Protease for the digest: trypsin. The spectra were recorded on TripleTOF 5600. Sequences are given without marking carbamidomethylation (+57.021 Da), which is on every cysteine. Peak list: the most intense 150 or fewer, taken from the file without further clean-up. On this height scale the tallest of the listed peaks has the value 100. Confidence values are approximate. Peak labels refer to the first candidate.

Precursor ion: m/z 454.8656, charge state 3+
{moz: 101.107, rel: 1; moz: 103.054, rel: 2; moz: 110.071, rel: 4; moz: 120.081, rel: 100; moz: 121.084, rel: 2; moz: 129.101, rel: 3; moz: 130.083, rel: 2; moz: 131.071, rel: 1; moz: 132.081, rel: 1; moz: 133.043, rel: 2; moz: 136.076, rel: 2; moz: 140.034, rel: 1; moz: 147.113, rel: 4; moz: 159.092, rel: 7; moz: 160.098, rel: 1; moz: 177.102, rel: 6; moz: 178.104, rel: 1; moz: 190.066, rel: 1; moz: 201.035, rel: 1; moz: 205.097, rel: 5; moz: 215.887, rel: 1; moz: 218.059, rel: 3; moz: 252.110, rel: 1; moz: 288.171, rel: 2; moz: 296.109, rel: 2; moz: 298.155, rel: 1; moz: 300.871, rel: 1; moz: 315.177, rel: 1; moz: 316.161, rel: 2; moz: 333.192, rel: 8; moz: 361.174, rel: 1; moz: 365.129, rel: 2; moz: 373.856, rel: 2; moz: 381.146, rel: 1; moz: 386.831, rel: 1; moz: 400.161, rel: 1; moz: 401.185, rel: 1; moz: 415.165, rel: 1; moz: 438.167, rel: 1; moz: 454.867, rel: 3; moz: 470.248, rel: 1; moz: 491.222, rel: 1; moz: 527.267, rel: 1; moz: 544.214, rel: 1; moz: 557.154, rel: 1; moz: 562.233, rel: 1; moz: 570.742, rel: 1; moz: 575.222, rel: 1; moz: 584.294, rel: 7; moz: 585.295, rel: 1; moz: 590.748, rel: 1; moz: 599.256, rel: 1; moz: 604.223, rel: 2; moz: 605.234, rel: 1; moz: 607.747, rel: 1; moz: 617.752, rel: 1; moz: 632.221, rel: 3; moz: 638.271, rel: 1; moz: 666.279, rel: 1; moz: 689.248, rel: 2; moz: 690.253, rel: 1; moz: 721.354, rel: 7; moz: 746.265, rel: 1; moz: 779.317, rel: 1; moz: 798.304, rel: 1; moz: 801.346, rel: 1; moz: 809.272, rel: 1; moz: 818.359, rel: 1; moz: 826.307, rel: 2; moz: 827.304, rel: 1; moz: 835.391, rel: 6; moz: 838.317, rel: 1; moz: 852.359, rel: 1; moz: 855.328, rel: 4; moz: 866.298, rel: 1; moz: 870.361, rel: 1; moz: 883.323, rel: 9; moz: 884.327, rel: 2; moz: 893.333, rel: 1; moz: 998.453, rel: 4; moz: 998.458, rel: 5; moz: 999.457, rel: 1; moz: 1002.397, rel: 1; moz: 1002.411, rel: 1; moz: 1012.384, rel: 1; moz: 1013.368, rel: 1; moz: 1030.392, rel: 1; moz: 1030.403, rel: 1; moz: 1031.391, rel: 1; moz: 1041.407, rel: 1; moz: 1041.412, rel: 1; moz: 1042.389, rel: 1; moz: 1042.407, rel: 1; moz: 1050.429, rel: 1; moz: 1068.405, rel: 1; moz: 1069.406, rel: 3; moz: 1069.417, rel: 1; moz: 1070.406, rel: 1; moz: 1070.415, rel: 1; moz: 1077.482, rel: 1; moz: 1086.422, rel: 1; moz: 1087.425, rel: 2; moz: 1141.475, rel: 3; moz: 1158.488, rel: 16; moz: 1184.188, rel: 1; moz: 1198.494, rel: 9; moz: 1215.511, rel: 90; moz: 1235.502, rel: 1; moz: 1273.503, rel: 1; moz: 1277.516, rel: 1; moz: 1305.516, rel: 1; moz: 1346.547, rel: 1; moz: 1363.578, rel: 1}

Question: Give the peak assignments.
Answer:
147.113	y(1)
333.192	y(2)
470.248	y(3)
527.267	y(4)
584.294	y(5)
721.354	y(6)
361.174	y(6) 2+
835.391	y(7)
998.458	y(8)
1158.488	y(9)
1215.511	y(10)
205.097	b(2)
365.129	b(3)
893.333	b(8)
1030.392	b(9)
129.101	y(1)-H2O
316.161	y(2)-NH3
818.359	y(7)-NH3
491.222	y(8)-NH3 2+
1141.475	y(9)-NH3
1198.494	y(10)-NH3
381.146	b(6)-H2O 2+
438.167	b(8)-H2O 2+
1012.384	b(9)-H2O
1013.368	b(9)-NH3
177.102	a(2)
1002.397	a(9)
454.867	precursor 3+
190.066	int GC-CO
218.059	int GC
252.110	int NH
101.107	immonium K
110.071	immonium H
120.081	immonium F
133.043	immonium C(cam)
136.076	immonium Y
159.092	immonium W
121.084	immonium F iso1
160.098	immonium W iso1
178.104	a(2) iso1
585.295	y(5) iso1
999.457	y(8) iso1
1031.391	b(9) iso1

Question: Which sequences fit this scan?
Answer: FGCYNHGGHWK [99%]

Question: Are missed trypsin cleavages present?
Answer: Missed sites: 0.

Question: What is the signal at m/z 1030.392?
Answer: mz=1030.392; ion=b(9); description=the first 9 residues (FGCYNHGGH), charge 1+